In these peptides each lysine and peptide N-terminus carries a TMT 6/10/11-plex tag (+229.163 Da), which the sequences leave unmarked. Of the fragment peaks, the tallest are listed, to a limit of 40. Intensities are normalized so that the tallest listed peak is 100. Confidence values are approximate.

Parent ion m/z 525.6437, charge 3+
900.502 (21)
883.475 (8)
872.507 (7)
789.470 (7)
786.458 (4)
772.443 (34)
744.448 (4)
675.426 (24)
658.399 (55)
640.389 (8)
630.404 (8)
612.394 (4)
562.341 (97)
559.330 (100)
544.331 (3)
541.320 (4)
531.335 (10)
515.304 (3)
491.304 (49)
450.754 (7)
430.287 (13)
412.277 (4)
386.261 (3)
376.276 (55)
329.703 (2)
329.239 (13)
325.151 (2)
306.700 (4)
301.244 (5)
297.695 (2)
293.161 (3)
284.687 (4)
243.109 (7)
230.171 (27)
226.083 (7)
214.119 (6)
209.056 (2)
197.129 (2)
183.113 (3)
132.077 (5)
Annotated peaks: 214.12: int(VN) | 230.17: cleaved tag | 243.11: int(NQ) | 301.24: a1+ | 329.24: b1+ | 329.70: y4-NH3++ | 376.28: y1+ | 412.28: b2-H2O+ | 430.29: b2+ | 450.75: y6-NH3++ | 491.30: y2+ | 531.34: a3+ | 541.32: b3-H2O+ | 544.33: y3-H2O+ | 559.33: b3+ | 562.34: y3+ | 630.40: a4+ | 640.39: b4-H2O+ | 658.40: b4+ | 675.43: y4+ | 744.45: a5+ | 772.44: b5+ | 786.46: y5-NH3+ | 872.51: a6+ | 883.48: b6-NH3+ | 900.50: b6+
Ranking: {"VTEVNQLADK": 0.99}
Theoretical neutral mass: 1573.9081 Da; Precursor mass error: +0.7 ppm; Intensity explained: 92%; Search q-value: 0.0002; Protein's organism: Drosophila melanogaster; Neutral mass: 1573.909 Da

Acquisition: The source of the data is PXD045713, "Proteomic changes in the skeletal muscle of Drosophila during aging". Species sampled: Drosophila melanogaster. Sample conditions: run type: fraction series; strain: w1118; material: thorax (skeletal muscle), male; mixed conditions: age 1 week and 8 weeks; fraction: 15. Protein cleavage by trypsin. The instrument in this experiment was Orbitrap Fusion; ions were fragmented by HCD.